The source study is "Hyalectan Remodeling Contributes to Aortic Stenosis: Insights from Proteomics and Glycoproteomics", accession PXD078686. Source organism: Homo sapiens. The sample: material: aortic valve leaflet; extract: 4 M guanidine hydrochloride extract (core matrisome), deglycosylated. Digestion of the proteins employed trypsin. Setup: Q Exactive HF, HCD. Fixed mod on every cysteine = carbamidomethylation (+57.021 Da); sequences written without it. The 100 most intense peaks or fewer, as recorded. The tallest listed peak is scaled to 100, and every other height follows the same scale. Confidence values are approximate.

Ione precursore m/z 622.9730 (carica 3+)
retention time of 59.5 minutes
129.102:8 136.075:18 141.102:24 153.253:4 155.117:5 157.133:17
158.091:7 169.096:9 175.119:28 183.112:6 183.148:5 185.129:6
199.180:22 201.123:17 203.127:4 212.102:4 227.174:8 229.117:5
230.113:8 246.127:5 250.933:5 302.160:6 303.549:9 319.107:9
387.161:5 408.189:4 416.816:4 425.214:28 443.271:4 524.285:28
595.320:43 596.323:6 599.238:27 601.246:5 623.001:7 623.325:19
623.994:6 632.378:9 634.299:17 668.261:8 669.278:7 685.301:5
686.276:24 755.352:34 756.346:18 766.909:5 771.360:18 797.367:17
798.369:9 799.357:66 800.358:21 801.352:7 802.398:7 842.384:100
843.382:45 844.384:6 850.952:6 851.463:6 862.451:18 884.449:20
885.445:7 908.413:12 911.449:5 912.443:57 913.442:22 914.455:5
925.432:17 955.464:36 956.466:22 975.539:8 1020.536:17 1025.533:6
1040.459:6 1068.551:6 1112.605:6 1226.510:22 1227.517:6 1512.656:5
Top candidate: DRDPN[+0.9840]SLLISCAVSYR, probability 98%
Monoisotopic mass: 1865.8942 Da
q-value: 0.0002
Protein match: Tenascin-X (TNXB, P22105)
What each peak is: 842.384 is y7, 799.357 is b7, 912.443 is b8, 843.382 is y7 isotope, 595.320 is y5, 955.464 is y8, 755.352 is y6, 175.119 is y1, 524.285 is y4, 425.214 is y3, 599.238 is b5, 686.276 is b6, 956.466 is y8 isotope, 199.180 is internal LL-CO, 913.442 is b8 isotope, 800.358 is b7 isotope, 884.449 is a8, 771.360 is a7, 136.075 is Imm-Y, 201.123 is internal SL, 319.107 is internal SCA, 227.174 is internal LL, 668.261 is b6-H2O, 885.445 is a8 isotope, 158.091 is y1-NH3, 844.384 is y7 2nd isotope, 596.323 is y5 isotope, 1025.533 is b9, 183.112 is internal SL-H2O, 1068.551 is y9, 387.161 is b3, 408.189 is y3-NH3